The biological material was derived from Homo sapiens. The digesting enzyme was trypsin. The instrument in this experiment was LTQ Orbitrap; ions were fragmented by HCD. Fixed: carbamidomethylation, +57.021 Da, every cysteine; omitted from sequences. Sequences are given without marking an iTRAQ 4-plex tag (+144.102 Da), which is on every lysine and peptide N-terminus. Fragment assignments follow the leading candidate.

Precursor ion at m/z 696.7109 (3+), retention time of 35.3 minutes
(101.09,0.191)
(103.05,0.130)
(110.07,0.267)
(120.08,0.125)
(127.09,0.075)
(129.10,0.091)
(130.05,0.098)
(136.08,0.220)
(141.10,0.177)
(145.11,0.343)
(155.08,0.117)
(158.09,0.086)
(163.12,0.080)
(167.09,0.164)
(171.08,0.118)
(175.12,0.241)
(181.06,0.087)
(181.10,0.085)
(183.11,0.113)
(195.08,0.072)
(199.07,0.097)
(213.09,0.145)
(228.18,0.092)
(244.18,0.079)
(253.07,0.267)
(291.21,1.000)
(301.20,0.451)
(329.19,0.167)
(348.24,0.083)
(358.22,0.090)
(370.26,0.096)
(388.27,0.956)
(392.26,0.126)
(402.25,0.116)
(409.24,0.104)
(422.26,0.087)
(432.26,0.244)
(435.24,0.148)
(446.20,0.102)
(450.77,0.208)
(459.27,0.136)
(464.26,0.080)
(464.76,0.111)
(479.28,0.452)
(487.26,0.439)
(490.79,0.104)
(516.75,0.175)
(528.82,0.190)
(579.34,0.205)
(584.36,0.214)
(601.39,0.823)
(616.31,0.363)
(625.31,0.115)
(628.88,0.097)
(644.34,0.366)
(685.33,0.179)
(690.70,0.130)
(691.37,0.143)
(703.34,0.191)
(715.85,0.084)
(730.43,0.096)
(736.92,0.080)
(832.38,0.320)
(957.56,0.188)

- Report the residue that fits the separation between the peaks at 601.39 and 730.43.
  With a residue mass of 129.04, glutamate (E) matches the gap of 129.04.

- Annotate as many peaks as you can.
  291.21 [y1 +K], 601.39 [y4 +PGR], 730.43 [y5 +E], 422.26 [y6(2+) +L], 450.77 [y7(2+) +G], 957.56 [y8 +G], 479.28 [y8(2+)], 528.82 [y9(2+) +V], 579.34 [y10(2+) +T], 628.88 [y11(2+) +V], 736.92 [y13(2+) +SE], 244.18 [b1 +V], 301.20 [b2 +G], 358.22 [b3 +G], 487.26 [b4 +E], 616.31 [b5 +E], 703.34 [b6 +S], 832.38 [b7 +E], 584.36 [y4-17], 685.33 [b6-18], 459.27 [a4], 690.70 [prec-18(3+)], 127.09 [internal PG-28], 155.08 [internal PG], 145.11 [whole tag]

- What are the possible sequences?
  * VGGEESEVTVGGLEPGRK, near certain, 99%